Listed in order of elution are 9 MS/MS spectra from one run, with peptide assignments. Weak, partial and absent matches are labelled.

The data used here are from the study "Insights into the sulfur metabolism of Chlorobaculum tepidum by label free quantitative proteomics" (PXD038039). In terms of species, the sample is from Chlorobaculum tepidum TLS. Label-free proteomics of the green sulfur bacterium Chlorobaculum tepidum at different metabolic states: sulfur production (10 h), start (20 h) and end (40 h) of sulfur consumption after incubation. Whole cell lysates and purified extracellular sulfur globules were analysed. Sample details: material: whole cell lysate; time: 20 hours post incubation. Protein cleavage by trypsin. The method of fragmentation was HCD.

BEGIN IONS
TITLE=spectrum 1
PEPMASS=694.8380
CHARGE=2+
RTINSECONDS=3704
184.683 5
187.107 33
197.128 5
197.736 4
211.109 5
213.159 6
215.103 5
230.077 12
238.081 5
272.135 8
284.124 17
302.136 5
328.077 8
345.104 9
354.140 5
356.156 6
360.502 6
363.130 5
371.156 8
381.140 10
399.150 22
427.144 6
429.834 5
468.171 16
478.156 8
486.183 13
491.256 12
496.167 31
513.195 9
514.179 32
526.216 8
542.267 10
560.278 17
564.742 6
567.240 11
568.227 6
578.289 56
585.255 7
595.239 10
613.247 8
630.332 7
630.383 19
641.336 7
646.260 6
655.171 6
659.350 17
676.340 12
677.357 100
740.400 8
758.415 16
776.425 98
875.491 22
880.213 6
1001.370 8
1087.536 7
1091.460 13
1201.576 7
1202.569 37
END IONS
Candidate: SVDN[Ammonia-loss]DVVVSTTNR, moderate
Interpreted peaks: {"y4": 491.26, "y5": 578.29, "y6": 677.36, "y7": 776.43, "y8": 875.49, "y10": 1087.54, "y11": 1202.57, "b2": 187.11, "b3": 302.14, "b4": 399.15, "b5": 514.18, "b6": 613.25, "y2-NH3": 272.14, "y5-H2O": 560.28, "y6-H2O": 659.35, "y7-H2O": 758.42, "b3-H2O": 284.12, "b4-H2O": 381.14, "b5-H2O": 496.17, "b6-H2O": 595.24, "a4": 371.16, "a5": 486.18, "a6": 585.26, "int(VD)": 215.10, "int(DN[Ammonia-loss]D)": 328.08, "int(VDN[Ammonia-loss]D)": 427.14}

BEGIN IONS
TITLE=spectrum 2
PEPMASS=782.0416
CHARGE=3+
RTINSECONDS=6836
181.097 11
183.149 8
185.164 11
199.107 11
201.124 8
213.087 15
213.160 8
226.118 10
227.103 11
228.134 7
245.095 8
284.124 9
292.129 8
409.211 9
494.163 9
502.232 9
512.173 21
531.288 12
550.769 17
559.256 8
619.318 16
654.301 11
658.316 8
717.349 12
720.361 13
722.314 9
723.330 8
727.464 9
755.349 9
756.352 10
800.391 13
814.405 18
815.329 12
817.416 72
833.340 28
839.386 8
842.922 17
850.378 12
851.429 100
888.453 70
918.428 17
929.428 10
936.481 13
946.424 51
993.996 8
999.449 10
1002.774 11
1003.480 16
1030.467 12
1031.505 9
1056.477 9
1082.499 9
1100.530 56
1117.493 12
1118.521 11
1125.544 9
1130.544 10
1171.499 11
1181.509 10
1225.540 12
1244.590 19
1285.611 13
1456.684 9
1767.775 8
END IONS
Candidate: unknown

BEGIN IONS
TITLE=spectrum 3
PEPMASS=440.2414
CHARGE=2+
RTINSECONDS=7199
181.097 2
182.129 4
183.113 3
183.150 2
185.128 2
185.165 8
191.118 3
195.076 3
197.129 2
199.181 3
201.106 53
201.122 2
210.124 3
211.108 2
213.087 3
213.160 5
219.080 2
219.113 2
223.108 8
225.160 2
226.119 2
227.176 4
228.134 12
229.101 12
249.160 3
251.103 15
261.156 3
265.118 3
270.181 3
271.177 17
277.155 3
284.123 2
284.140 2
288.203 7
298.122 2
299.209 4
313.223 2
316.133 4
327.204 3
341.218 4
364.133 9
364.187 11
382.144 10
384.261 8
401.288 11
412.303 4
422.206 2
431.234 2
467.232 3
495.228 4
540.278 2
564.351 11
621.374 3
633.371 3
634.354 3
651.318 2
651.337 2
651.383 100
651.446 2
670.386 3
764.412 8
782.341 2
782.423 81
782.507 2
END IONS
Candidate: PMSYILR, very high
Interpreted peaks: {"y2": 288.20, "y3": 401.29, "y4": 564.35, "y5": 651.38, "y6": 782.42, "b2": 229.10, "b3": 316.13, "y2-NH3": 271.18, "y3-NH3": 384.26, "y5-H2O": 633.37, "y5-NH3": 634.35, "y6-H2O": 764.41, "b3-H2O": 298.12, "a2": 201.11, "prec-H2O++": 431.23, "int(IL-CO)": 199.18, "int(MS)": 219.08, "int(SY-CO)": 223.11, "int(IL)": 227.18, "int(YI-CO)": 249.16, "int(SY)": 251.10, "int(YI)": 277.16, "int(MSY-H2O)": 364.13, "int(SYI)": 364.19, "int(MSY)": 382.14, "int(MSYI)": 495.23}

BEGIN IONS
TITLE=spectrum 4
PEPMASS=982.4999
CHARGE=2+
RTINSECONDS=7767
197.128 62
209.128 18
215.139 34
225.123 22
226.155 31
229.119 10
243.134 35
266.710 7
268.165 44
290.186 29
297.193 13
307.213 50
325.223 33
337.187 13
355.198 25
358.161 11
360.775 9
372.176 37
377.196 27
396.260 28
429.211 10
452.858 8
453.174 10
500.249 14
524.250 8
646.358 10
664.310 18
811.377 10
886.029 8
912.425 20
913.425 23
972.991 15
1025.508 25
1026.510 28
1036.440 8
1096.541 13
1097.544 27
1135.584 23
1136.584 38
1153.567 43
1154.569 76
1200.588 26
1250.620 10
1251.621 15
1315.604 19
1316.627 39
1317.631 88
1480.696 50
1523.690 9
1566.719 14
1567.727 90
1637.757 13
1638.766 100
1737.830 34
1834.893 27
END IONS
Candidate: KPVASYYGALTFGTEAMR isolated at M+2, very high
Interpreted peaks: {"y3": 377.20, "y6": 664.31, "y7": 811.38, "y8": 912.43, "y9": 1025.51, "y10": 1096.54, "y11": 1153.57, "y12": 1316.63, "y14": 1566.72, "y15": 1637.76, "b2": 226.16, "b3": 325.22, "b4": 396.26, "b6": 646.36, "b2-NH3": 209.13, "b3-H2O": 307.21, "int(PVA)": 268.17, "int(PVAS)": 355.20, "y8 iso1": 913.43, "y9 iso1": 1026.51, "y10 iso1": 1097.54, "y11 iso1": 1154.57, "y12 iso1": 1317.63, "y14 iso1": 1567.73, "y15 iso1": 1638.77}

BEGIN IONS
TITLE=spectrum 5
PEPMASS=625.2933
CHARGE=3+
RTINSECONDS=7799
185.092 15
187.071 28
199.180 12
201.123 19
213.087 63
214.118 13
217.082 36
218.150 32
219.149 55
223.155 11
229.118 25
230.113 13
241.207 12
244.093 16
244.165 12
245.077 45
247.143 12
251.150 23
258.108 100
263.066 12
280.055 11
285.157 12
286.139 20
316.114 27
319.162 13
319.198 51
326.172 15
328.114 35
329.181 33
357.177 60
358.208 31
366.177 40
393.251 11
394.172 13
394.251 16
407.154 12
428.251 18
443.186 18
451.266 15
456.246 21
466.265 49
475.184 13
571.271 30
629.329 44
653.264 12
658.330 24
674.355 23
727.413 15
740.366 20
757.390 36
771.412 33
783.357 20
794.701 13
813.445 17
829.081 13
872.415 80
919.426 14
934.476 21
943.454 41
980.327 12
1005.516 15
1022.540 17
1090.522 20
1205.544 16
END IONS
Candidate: AGEVVDPDFADQYFTAK isolated at M+1, very high
Interpreted peaks: {"y2": 218.15, "y3": 319.20, "y4": 466.27, "y5": 629.33, "y6": 757.39, "y7": 872.42, "y8": 943.45, "y9": 1090.52, "y10": 1205.54, "b3": 258.11, "b4": 357.18, "b5": 456.25, "b6": 571.27, "b8": 783.36, "y2-NH3": 201.12, "y6-NH3": 740.37, "a3": 230.11, "a4": 329.18, "a5": 428.25, "int(DP-CO)": 185.09, "int(GE)": 187.07, "int(DP)": 213.09, "int(EV)": 229.12, "int(DQ)": 244.09, "int(GEV)": 286.14, "int(DPD)": 328.11, "int(DQY)": 407.15, "int(DPDF)": 475.18}

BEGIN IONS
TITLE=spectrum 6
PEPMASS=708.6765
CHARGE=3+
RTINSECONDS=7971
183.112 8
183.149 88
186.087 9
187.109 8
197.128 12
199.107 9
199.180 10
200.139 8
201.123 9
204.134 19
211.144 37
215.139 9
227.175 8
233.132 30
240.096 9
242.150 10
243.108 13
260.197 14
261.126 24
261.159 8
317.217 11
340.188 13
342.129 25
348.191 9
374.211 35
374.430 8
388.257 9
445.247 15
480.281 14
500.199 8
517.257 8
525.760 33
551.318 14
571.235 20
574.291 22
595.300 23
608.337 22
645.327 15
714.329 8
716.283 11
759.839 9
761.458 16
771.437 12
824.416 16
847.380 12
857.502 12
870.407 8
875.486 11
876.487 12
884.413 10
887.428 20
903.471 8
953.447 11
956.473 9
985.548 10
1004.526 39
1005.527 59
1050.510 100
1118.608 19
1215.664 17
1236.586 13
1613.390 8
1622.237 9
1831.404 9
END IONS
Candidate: M[Oxidation]LLAEANQWPEDSAAYLGK isolated at M+1, very high
Interpreted peaks: {"y2": 204.13, "y3": 317.22, "y4": 480.28, "y5": 551.32, "y8": 824.42, "y9": 953.45, "y10": 1050.51, "y10++": 525.76, "y11": 1236.59, "b2": 261.13, "b3": 374.21, "b4": 445.25, "b5": 574.29, "b6": 645.33, "b8": 887.43, "y2-NH3": 187.11, "b2-CH4SO": 197.13, "b8-NH3": 870.41, "a2": 233.13, "int(PED)": 342.13, "int(AYL)": 348.19, "int(PEDSA)": 500.20, "int(PEDSAA)": 571.24}

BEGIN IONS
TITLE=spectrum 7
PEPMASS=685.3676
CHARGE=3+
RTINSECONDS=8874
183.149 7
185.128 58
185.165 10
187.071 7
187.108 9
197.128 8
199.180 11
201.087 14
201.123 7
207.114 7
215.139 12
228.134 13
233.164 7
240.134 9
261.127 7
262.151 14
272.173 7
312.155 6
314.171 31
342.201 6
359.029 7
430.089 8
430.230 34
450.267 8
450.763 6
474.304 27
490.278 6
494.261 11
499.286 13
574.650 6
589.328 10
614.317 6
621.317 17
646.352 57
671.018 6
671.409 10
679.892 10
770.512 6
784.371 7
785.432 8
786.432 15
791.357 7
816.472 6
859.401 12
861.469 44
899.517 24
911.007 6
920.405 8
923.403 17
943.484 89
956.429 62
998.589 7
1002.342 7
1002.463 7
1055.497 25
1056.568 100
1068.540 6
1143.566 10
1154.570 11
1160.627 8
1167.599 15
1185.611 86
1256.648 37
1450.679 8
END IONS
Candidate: RFVSMYGDVVLDLKPADK isolated at M+1, very high
Interpreted peaks: {"y4": 430.23, "y6": 671.41, "y7": 786.43, "y8": 899.52, "y8++": 450.27, "y9": 998.59, "b4": 490.28, "b5": 621.32, "b8": 956.43, "b9": 1055.50, "b10": 1154.57}

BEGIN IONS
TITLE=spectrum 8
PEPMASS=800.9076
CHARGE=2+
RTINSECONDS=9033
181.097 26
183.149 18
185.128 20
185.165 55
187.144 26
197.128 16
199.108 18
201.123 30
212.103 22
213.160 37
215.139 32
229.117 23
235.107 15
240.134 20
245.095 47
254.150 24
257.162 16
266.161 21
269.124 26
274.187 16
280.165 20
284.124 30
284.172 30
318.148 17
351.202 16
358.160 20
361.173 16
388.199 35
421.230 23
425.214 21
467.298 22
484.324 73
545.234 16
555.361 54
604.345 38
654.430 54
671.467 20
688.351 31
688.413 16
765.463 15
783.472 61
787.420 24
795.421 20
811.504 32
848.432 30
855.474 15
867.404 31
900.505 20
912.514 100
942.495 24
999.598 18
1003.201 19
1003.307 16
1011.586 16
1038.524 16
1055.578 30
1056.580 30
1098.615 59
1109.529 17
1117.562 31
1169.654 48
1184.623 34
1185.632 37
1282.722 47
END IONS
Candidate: GGPGFELFFNLHHK isolated at M+1, high
Interpreted peaks: {"y2": 284.17, "y3": 421.23, "y6": 795.42, "y7": 942.50, "y8": 1055.58, "y9": 1184.62, "b3": 212.10, "b4": 269.12, "b6": 545.23, "y2-H2O": 266.16, "y8 iso1": 1056.58, "y9 iso1": 1185.63}

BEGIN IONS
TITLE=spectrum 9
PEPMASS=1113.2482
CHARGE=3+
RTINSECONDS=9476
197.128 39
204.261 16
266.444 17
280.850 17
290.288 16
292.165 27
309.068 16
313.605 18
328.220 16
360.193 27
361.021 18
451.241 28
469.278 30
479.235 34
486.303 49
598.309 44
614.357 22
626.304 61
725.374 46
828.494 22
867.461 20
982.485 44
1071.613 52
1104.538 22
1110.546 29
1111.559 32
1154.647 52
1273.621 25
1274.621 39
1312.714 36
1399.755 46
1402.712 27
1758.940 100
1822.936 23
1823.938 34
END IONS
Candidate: LNNHFVWAQYKIPVYSSAM[Oxidation]GSVTLQPTLR isolated at M+1, high
Interpreted peaks: {"y4": 486.30, "y5": 614.36, "y7": 828.49, "y10": 1071.61, "y17": 1822.94, "b4": 479.24, "b5": 626.30, "b6": 725.37, "b8": 982.49, "b9": 1110.55, "b10": 1273.62, "y4-NH3": 469.28, "y11-CH4SO": 1154.65, "y13-CH4SO": 1312.71, "y14-CH4SO": 1399.76, "y17-CH4SO": 1758.94, "a4": 451.24, "a5": 598.31, "int(PVY)": 360.19, "b9 iso1": 1111.56, "b10 iso1": 1274.62, "y17 iso1": 1823.94}